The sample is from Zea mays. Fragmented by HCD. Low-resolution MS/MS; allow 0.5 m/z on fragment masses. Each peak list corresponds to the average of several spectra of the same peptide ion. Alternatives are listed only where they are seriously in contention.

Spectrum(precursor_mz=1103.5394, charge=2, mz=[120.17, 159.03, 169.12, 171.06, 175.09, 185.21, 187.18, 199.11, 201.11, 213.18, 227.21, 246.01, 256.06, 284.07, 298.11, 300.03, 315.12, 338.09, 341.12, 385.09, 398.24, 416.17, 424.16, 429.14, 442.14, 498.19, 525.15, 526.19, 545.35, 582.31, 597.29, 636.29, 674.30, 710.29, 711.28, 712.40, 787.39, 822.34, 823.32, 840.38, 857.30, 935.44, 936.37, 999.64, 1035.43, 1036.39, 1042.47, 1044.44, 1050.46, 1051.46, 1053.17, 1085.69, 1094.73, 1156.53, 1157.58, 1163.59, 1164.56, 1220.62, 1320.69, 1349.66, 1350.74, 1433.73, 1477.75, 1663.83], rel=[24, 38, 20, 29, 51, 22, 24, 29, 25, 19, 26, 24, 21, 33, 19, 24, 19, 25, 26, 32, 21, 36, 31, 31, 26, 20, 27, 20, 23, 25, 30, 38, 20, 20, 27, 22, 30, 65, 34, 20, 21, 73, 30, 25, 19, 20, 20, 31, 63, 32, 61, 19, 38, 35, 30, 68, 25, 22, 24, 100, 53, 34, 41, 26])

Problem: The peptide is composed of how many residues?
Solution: Its length is 18 residues.

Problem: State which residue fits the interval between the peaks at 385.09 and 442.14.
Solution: The gap equals 57.05 and corresponds to glycine (G), which has a residue mass of 57.02.

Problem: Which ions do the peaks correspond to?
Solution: 159.03 -> imm. W, 171.06 -> a2+, 175.09 -> y1+, 199.11 -> b2+, 256.06 -> b3+, 338.09 -> y2+, 385.09 -> b4+, 424.16 -> b5-H2O+, 442.14 -> b5+, 525.15 -> b6-H2O+, 582.31 -> y9++, 636.29 -> y5+, 711.28 -> b7-H2O+, 822.34 -> y6+, 823.32 -> y6+ iso1, 840.38 -> b8-NH3+, 857.30 -> b8+, 935.44 -> y7+, 936.37 -> y7+ iso1, 1050.46 -> y8+, 1051.46 -> y8+ iso1, 1053.17 -> y17++, 1094.73 -> p-H2O++, 1156.53 -> b10+, 1157.58 -> b10+ iso1, 1163.59 -> y9+, 1164.56 -> y9+ iso1, 1349.66 -> y10+, 1350.74 -> y10+ iso1, 1477.75 -> y11+, 1663.83 -> y12+

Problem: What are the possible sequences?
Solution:
1) TPGEGTWQWLDIWNALYR (very high)

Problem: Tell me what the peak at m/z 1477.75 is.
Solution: That's y11+ at m/z 1477.75, in other words the last 11 residues (QWLDIWNALYR), charge 1+.